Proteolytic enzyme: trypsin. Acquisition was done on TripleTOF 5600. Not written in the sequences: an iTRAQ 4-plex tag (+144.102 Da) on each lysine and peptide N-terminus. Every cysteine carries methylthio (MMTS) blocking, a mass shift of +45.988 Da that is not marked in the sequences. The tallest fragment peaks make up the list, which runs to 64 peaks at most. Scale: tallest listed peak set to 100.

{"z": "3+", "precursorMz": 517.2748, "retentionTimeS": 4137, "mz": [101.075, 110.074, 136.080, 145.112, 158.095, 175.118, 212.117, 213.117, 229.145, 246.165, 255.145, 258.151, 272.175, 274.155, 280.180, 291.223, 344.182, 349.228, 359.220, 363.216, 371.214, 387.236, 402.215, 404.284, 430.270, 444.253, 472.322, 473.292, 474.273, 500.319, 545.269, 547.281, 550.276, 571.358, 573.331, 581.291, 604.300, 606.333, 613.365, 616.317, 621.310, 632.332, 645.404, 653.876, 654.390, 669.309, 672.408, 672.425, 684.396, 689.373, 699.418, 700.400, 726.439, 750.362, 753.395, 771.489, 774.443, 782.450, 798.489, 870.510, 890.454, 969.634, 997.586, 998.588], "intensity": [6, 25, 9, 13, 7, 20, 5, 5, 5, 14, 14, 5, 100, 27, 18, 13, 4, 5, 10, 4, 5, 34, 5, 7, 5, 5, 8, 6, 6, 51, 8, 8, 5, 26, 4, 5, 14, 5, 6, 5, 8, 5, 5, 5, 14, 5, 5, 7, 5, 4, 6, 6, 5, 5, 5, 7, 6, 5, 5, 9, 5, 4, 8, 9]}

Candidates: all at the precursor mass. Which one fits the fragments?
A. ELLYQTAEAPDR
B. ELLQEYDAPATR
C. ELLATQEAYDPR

Final answer: C, ELLATQEAYDPR.

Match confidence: 0.90
Peak assignments: 272.175: y2, 500.319: b3, 387.236: b2, 274.155: b1, 571.358: b4, 175.118: y1, 255.145: y2-NH3, 654.390: b5-H2O, 472.322: a3, 621.310: y5, 158.095: y1-NH3, 782.450: b6-H2O, 672.408: b5